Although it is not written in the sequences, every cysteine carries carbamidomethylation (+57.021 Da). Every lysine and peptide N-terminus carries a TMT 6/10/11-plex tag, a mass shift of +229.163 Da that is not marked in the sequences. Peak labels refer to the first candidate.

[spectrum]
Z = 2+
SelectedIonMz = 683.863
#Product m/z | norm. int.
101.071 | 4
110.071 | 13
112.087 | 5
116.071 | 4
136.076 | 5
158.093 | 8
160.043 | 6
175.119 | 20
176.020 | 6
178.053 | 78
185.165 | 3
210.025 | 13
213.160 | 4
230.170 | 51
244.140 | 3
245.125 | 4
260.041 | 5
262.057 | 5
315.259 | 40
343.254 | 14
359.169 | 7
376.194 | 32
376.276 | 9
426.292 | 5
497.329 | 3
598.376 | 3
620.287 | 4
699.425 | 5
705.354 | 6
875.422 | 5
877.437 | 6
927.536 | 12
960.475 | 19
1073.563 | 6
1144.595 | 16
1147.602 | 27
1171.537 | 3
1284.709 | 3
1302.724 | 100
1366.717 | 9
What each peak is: 112.087 (immonium R-NH3), 158.093 (y1-NH3), 175.119 (y1), 230.170 (whole tag), 244.140 (y2-H2O), 245.125 (y2-NH3), 315.259 (a1), 343.254 (b1), 359.169 (y3-NH3), 376.194 (y3), 426.292 (b2-CH4SO), 497.329 (b3-CH4SO), 598.376 (b4-CH4SO), 699.425 (b5-CH4SO), 705.354 (y6), 877.437 (y8), 927.536 (b7-CH4SO), 960.475 (y9-CH4SO), 1366.717 (precursor)
Candidates:
  IM(ox)ATTIDNSR | 99%
PTMs: oxidation on M2
Formula: C53[13C]4H100N15[15N]O20S
Share of listed intensity explained: 44%
Backbone bonds with an ion: 5 of 9
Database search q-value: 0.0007
Protein match: Keratin, type I cytoskeletal 15 (KRT15, P19012)
Taxon: Homo sapiens
Order not fixed by the main ion series: A3-T4, T5-D7, N8-S9

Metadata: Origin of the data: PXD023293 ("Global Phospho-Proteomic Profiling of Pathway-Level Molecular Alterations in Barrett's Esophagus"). The sample was taken from Homo sapiens. Recorded for this sample: material: esophageal biopsy; multiplexed: Barrett's esophagus, paired adjacent normal and non-Barrett's control biopsies. enzyme=trypsin. Acquisition instrument: Q Exactive HF-X. Fragments with a clear isotope pattern were recalculated as singly charged ions.